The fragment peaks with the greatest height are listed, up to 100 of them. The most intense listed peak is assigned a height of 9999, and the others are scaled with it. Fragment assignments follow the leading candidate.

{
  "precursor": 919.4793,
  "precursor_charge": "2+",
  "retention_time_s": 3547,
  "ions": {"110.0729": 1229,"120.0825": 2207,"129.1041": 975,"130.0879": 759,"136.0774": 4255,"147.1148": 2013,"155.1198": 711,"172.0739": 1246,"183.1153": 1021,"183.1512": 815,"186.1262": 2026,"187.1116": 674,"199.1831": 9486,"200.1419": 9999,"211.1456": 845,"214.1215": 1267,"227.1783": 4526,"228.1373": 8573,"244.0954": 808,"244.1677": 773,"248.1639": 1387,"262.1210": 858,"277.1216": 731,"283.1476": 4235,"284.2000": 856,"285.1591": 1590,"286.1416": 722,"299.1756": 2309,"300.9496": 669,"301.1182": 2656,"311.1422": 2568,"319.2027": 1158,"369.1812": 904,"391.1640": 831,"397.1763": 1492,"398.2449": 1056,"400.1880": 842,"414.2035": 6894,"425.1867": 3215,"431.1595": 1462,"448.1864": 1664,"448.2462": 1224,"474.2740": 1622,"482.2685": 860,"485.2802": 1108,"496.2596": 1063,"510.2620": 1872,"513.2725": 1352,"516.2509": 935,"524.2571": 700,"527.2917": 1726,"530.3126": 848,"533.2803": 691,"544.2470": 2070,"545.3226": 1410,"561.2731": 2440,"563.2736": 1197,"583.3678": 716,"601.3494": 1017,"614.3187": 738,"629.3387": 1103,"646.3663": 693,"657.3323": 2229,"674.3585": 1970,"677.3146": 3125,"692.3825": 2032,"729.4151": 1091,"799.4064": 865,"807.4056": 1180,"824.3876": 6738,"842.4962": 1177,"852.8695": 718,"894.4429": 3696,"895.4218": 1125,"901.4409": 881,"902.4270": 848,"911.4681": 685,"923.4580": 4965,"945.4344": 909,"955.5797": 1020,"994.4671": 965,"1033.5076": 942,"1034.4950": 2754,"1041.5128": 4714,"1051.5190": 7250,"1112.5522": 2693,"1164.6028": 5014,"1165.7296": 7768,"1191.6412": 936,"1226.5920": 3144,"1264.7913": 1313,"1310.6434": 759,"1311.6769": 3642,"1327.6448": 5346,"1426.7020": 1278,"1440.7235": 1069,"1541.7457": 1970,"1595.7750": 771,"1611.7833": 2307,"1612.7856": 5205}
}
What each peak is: y1 +K = 147.1148; y2 +T = 248.1639; y3 +A = 319.2027; y4 +E = 448.2462; y5 +D = 563.2736; y6 +N = 677.3146; y7 +F = 824.3876; y8 +V = 923.4580; y9 +Q = 1051.5190; y10 +I = 1164.6028; y11 +F = 1311.6769; y12 +E = 1440.7235; y14 +GN = 1611.7833; b2 +II = 227.1783; b3 +G = 284.2000; b4 +N = 398.2449; b5 +E = 527.2917; b6 +F = 674.3585; y1-H2O = 129.1041; y1-NH3 = 130.0879; y9-H2O = 1033.5076; y9-NH3 = 1034.4950; b5-NH3 = 510.2620; b6-NH3 = 657.3323; a2 = 199.1831; a6 = 646.3663; int(IGN) = 285.1591; int(GNE) = 301.1182; int(NEF) = 391.1640; int(GNEF) = 448.1864; imm F = 120.0825
Leading candidate: IIGNEFIQVFNDEATK (confidence 99%)
Mods: none
Monoisotopic mass: 1836.9258 Da
Precursor mass error: +9.9 ppm
Explained intensity: 38%
Cleavages seen: 14 of 15
Measured neutral mass: 1836.944 Da
Residues the ladder does not order: none
Probable co-eluting peptide: NIADVTNAFSDFANNVK (2+, m/z 920.46): b2 = 228.1373; b3 = 299.1756; b4 = 414.2035; y4 = 474.2740; b5 = 513.2725; b6 = 614.3187; y6 = 692.3825; b8 = 799.4064; y7 = 807.4056; y8 = 894.4429; y9 = 1041.5128; y10 = 1112.5522; y11 = 1226.5920; y12 = 1327.6448; y14 = 1541.7457; y15 = 1612.7856

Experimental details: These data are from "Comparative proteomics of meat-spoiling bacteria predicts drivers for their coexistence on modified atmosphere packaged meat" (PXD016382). Recorded for this sample: material: bacterial cells; medium: meat simulation medium; time: exponential growth phase. Protease used: trypsin. MS instrument: Q Exactive HF-X | fragmentation: HCD.